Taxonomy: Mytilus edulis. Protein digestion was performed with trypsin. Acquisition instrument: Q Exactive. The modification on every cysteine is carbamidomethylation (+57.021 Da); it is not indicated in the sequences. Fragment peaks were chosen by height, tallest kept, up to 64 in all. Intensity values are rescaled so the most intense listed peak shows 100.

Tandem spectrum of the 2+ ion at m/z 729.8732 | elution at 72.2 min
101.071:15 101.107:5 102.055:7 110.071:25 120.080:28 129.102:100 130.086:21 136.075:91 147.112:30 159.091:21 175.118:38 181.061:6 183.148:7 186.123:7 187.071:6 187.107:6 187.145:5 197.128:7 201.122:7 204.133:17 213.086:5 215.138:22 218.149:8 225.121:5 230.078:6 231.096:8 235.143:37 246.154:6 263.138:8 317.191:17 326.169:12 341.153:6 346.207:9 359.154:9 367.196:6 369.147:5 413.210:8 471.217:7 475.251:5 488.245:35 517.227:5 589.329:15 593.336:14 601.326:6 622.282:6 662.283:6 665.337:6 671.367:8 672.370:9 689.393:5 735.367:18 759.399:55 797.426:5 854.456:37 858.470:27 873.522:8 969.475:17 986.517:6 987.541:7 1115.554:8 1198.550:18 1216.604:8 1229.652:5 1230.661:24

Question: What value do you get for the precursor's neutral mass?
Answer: It comes to 1457.732 Da, via (m/z − 1.00728) × 2.

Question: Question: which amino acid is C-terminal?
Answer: Arginine, symbol R.

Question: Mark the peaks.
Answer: [(175.118, "y1 +R"), (488.245, "y4 +PTD"), (601.326, "y5 +L"), (672.370, "y6 +A"), (759.399, "y7 +S"), (858.470, "y8 +V"), (986.517, "y9 +Q"), (1115.554, "y10 +E"), (1216.604, "y11 +T"), (471.217, "y4-17"), (225.121, "b2-18"), (326.169, "b3-18"), (102.055, "a1"), (215.138, "a2"), (359.154, "TEQ internal"), (101.071, "imm Q")]

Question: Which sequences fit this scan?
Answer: {"EITEQVSALPTDR": "99%"}

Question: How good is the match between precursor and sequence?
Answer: Calculation gives m/z 729.8754, hence an error of -3.0 ppm.

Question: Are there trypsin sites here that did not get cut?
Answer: Zero.